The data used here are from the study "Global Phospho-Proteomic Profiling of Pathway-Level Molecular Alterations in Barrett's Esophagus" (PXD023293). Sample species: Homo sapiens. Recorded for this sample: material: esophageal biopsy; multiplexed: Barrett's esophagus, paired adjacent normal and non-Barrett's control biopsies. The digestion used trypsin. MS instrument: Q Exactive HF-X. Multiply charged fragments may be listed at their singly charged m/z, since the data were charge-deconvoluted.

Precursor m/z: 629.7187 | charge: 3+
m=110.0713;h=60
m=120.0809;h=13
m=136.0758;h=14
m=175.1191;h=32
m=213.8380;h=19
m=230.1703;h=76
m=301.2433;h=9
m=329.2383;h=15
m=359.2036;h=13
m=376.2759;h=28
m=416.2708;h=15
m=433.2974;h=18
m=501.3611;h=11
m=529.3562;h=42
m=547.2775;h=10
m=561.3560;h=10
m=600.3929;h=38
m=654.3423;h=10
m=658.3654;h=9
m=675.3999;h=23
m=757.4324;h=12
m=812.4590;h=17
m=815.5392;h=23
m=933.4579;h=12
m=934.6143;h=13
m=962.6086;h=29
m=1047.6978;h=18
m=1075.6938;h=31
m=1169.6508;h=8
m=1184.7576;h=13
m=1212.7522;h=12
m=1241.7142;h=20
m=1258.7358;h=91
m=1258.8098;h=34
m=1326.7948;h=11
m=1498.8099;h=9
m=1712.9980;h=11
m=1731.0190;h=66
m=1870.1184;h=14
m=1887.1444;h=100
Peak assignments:
| m/z | ion |
|---|---|
| 376.2759 | y1 +K[TMT6plex] |
| 433.2974 | y2 +G |
| 561.3560 | y3 +Q |
| 675.3999 | y4 +N |
| 812.4590 | y5 +H |
| 329.2383 | b1 +[TMT6plex]-V |
| 815.5392 | b3 +K[TMT6plex]E |
| 962.6086 | b4 +F |
| 1075.6938 | b5 +L |
| 1212.7522 | b6 +H |
| 1326.7948 | b7 +N |
| 416.2708 | y2-NH3 |
| 301.2433 | a1 |
| 934.6143 | a4 |
| 1047.6978 | a5 |
| 1184.7576 | a6 |
| 1887.1444 | precursor |
| 110.0713 | imm(H) |
| 120.0809 | imm(F) |
| 230.1703 | cleaved tag |
Best hit: [TMT6plex]-VK[TMT6plex]EFLHNQGK[TMT6plex]
Conf.: almost certain
Modifications: a TMT 6/10/11-plex tag on the N-terminus, a TMT 6/10/11-plex tag on K2 and a TMT 6/10/11-plex tag on K10; Elemental formula: C78[13C]12H146N19[15N]3O21; Cleavages seen: 8 of 9; Organism: Homo sapiens